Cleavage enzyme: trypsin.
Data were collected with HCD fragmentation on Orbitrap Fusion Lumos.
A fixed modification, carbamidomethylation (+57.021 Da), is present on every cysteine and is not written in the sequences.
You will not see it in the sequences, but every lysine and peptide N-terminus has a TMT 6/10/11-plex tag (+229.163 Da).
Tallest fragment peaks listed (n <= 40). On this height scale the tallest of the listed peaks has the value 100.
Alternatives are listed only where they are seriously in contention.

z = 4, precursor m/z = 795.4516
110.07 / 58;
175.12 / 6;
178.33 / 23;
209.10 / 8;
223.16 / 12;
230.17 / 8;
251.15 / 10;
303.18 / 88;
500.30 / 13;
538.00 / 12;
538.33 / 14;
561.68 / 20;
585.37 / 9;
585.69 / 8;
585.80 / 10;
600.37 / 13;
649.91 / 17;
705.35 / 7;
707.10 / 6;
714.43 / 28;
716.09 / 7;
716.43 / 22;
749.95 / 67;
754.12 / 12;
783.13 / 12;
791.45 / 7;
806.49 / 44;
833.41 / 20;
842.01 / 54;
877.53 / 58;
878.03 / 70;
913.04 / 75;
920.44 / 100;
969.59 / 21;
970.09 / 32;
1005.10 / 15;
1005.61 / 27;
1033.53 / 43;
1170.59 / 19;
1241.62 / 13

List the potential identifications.
  LIEEKGAVEALAAALAHISGATSVDQR (secure)

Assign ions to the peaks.
mz,ion
110.07,H immonium
175.12,y(1)+
209.10,internal AH
223.16,internal HI-CO
230.17,whole tag
251.15,internal HI
303.18,y(2)+
585.80,y(11)++
600.37,b(7)++
649.91,b(8)++
705.35,y(6)+
714.43,b(4)+
716.09,b(17)+++
749.95,b(10)++
806.49,b(11)++
833.41,y(8)+
842.01,b(12)++
877.53,b(13)++
878.03,b(13)++ isotope
913.04,b(14)++
920.44,y(9)+
969.59,b(15)++
970.09,b(15)++ isotope
1005.10,b(16)++
1005.61,b(16)++ isotope
1033.53,y(10)+
1170.59,y(11)+
1241.62,y(12)+

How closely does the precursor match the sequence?
The deviation from the calculated m/z of 795.4514 is +0.3 ppm.

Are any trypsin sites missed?
1, after K5.

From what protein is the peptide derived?
Nucleolar RNA helicase 2 (DDX21, Q9NR30), residues 601 to 627.